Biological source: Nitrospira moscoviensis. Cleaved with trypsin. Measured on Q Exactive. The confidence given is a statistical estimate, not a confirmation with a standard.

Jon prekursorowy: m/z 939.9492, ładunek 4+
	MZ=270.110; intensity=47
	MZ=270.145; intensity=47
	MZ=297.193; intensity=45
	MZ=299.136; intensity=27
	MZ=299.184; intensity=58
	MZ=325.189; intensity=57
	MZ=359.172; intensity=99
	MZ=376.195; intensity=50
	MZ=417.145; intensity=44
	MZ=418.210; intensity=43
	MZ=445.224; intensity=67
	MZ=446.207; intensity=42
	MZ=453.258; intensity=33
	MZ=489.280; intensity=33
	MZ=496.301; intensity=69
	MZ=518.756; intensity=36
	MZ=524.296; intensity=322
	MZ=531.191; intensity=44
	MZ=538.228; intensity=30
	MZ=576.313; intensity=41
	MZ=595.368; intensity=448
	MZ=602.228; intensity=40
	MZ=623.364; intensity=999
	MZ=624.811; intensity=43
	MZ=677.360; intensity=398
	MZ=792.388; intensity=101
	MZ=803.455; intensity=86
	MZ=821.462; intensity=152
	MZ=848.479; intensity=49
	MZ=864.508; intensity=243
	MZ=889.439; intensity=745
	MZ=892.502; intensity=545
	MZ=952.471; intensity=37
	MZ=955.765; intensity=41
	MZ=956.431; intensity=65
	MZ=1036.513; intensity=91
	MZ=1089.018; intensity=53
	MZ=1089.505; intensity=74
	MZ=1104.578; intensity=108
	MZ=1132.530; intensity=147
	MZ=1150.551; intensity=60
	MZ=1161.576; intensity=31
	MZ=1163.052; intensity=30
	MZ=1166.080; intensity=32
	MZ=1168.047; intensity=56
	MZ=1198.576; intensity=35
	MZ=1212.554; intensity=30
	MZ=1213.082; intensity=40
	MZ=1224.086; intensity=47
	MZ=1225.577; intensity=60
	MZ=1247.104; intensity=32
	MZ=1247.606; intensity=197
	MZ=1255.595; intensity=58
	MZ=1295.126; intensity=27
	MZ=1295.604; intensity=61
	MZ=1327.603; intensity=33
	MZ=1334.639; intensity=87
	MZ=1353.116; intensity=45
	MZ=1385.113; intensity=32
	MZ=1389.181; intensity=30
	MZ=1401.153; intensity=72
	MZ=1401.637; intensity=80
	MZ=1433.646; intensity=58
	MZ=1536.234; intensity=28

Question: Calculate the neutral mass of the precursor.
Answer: The expression (m/z − 1.00728) × 4 evaluates to 3755.768 Da.

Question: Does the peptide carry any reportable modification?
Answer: Yes, record oxidation on M14.

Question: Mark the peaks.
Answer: {"270.110": "internal PDG", "270.145": "internal PTA", "299.136": "internal SPN", "299.184": "b3", "325.189": "internal PGAV", "359.172": "y3-NH3", "376.195": "y3", "417.145": "internal PDGM[Oxidation]", "445.224": "y8(2+)", "446.207": "internal SPNF", "453.258": "b5", "489.280": "y4", "496.301": "a6", "518.756": "y9(2+)", "524.296": "b6", "531.191": "internal PDGM[Oxidation]N", "576.313": "y5", "595.368": "a7", "602.228": "internal PDGM[Oxidation]NA", "623.364": "b7", "677.360": "y6", "792.388": "y7", "803.455": "b9-H2O", "821.462": "b9", "864.508": "a10", "889.439": "y8", "892.502": "b10", "952.471": "y18(2+)", "955.765": "y28(3+)", "1036.513": "y9", "1089.018": "y21(2+)", "1089.505": "b23-H2O(2+)", "1104.578": "b12", "1132.530": "y22(2+)", "1150.551": "y10", "1168.047": "y23(2+)", "1247.606": "y11", "1255.595": "b27(2+)", "1295.126": "b28-H2O(2+)", "1295.604": "b28-NH3(2+)", "1334.639": "y12"}

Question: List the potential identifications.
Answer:
- RAAPGAVPTAPDGM[Oxidation]NASGSEGREAGVSPNFPDTSLSNR (prob. 0.99)

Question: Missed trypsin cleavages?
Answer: The number of missed sites is 2: after R1 and R22.

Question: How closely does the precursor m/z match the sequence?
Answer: The theoretical m/z is 939.9462, which gives an error of +3.2 ppm.

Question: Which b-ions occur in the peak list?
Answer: b3, b5, b6, b7, b9, b10, b12 and b27.